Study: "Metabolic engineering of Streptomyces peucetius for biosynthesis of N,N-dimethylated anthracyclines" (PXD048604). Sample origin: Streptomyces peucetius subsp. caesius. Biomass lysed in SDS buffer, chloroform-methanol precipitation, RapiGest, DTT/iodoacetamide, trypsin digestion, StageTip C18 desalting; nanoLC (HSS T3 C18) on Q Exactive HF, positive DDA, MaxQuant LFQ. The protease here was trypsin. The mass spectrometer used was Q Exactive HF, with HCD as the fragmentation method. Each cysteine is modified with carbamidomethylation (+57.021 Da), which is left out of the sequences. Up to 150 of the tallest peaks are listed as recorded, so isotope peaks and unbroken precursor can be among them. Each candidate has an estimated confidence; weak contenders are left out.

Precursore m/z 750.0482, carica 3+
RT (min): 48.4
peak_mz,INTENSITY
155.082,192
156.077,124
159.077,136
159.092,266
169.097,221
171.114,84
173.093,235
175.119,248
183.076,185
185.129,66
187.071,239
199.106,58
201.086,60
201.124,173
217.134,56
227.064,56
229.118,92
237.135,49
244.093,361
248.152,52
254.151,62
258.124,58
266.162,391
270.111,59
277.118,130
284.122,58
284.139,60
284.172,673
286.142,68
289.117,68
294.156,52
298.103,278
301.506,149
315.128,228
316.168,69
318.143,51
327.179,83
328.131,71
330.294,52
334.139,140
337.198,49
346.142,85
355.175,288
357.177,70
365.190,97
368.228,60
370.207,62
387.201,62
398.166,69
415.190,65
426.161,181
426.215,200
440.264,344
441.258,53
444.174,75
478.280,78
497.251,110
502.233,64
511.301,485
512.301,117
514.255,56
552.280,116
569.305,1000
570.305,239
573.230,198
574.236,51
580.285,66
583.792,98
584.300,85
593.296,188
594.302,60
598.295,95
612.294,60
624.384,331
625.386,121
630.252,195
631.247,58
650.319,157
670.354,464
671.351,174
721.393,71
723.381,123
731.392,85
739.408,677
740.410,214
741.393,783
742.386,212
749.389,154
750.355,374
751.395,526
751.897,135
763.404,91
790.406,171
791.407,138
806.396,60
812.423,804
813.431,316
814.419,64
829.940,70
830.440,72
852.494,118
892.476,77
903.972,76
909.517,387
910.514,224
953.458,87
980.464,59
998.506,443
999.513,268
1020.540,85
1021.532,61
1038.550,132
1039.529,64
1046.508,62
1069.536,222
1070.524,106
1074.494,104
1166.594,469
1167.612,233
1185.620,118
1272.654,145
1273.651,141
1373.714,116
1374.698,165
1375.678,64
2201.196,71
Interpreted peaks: y2 = 284.172; y4 = 440.264; y5 = 511.301; y6 = 624.384; y7 = 739.408; y7++ = 370.207; y8 = 852.494; y9 = 909.517; y10 = 1038.550; y11 = 1185.620; y12 = 1272.654; y13 = 1373.714; b2 = 201.086; b4 = 444.174; y2-H2O = 266.162; y7-H2O = 721.393; y9-NH3 = 892.476; y10-H2O = 1020.540; y11-H2O = 1167.612; y14-H2O++ = 742.386; b2-H2O = 183.076; b3-H2O = 298.103; b4-H2O = 426.161; b5-H2O = 573.230; b6-H2O = 630.252; b6-NH3 = 631.247; a2 = 173.093; int GID = 286.142; int GVH = 294.156; int ADQ = 315.128; int FEG = 334.139; int DIAG = 357.177; y5 M+1 = 512.301; b5-H2O M+1 = 574.236; y6 M+1 = 625.386; y7 M+1 = 740.410; y9 M+1 = 910.514; y12 M+1 = 1273.651
ID: EADQFGVKTSFEGIDIAGVHK
Confidence in the match: 0.99
Other contenders: none
Elemental formula: C100H154N26O33 | Monoisotopic mass: 2247.1172 Da | Matched intensity: 35% | Bonds covered: 13 of 20 | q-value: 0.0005 | Protein: Dihydrolipoyl dehydrogenase (lpdA, A0ABY6I409) | Residues the ladder does not order: E1-A2, D3-Q4, F5-K8, G18-V19, H20-K21